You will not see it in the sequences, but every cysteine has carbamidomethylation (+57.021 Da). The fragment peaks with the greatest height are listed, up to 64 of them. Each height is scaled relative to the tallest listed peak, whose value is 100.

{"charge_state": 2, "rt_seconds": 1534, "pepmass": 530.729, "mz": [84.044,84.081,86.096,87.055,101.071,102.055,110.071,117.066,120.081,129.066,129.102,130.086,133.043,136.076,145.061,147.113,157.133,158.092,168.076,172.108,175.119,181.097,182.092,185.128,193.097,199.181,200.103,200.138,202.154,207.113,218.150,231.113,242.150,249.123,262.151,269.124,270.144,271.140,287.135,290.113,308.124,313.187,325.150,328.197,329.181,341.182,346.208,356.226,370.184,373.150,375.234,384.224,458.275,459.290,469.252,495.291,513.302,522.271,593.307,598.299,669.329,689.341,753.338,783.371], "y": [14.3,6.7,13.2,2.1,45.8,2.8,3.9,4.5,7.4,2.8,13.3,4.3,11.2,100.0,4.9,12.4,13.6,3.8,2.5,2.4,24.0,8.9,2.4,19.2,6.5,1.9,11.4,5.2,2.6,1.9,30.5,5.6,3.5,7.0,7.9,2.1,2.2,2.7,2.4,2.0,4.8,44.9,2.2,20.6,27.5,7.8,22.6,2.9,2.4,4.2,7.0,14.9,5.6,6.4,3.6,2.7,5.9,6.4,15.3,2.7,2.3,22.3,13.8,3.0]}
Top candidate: SGYCAM(+15.99)ISR
Certainty: confident
Could also be: none in contention
Modifications: oxidation on M6
Elemental formula: C42H69N13O15S2
Monoisotopic mass: 1059.4478 Da
Explained intensity: 37%
Bonds covered: 7 of 8
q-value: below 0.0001
From protein: Complex I intermediate-associated protein 30, mitochondrial (NDUFAF1, Q9Y375)
Residues: 180-188
Matched peaks: 86.10 = immonium L/I, 117.07 = a2, 133.04 = immonium C(cam), 136.08 = immonium Y, 145.06 = b2, 158.09 = y1-NH3, 175.12 = y1, 262.15 = y2, 290.11 = b3-H2O, 308.12 = b3, 375.23 = y3, 458.28 = y4-CH4SO, 522.27 = y4, 593.31 = y5, 689.34 = y6-CH4SO, 753.34 = y6

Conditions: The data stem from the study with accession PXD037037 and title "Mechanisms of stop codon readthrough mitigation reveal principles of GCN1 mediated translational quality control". Organisms in this study: Caenorhabditis elegans and Homo sapiens. Proteins were cut into peptides with trypsin. Spectra were recorded on Q Exactive HF using HCD fragmentation.